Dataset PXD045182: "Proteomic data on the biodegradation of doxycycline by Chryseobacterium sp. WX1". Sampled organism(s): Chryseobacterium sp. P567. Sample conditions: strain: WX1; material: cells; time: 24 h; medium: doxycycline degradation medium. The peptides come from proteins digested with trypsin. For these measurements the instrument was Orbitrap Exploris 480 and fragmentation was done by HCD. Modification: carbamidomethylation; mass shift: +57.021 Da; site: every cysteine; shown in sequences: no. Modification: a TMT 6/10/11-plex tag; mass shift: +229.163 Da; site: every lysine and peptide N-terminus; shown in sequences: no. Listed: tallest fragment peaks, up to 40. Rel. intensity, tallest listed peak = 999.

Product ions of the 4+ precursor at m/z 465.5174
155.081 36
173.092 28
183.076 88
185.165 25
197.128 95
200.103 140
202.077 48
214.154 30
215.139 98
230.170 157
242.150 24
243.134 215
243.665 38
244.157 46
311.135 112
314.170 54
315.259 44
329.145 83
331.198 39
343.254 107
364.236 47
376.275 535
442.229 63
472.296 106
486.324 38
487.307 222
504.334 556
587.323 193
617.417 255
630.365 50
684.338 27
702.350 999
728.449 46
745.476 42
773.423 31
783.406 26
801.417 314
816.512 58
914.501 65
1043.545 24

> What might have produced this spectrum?
IEDDVIEAQIQK [99%]

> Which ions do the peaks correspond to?
200.103: AQ internal | 214.154: QI-CO internal | 215.139: IE-CO internal | 230.170: intact tag | 242.150: QI internal | 243.134: IE internal | 244.157: y2-NH3(2+) | 311.135: EAQ-H2O internal | 314.170: IEA internal | 315.259: a1 | 329.145: EAQ internal | 343.254: b1 | 376.275: y1 | 442.229: IEAQ internal | 472.296: b2 | 486.324: y2-H2O | 487.307: y2-NH3 | 504.334: y2 | 587.323: b3 | 617.417: y3 | 684.338: b4-H2O | 702.350: b4 | 728.449: y4-NH3 | 745.476: y4 | 773.423: a5 | 783.406: b5-H2O | 801.417: b5 | 816.512: y5 | 914.501: b6 | 1043.545: b7

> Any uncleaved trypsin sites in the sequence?
There are none.

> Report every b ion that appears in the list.
b1, b2, b3, b4, b5, b6 and b7.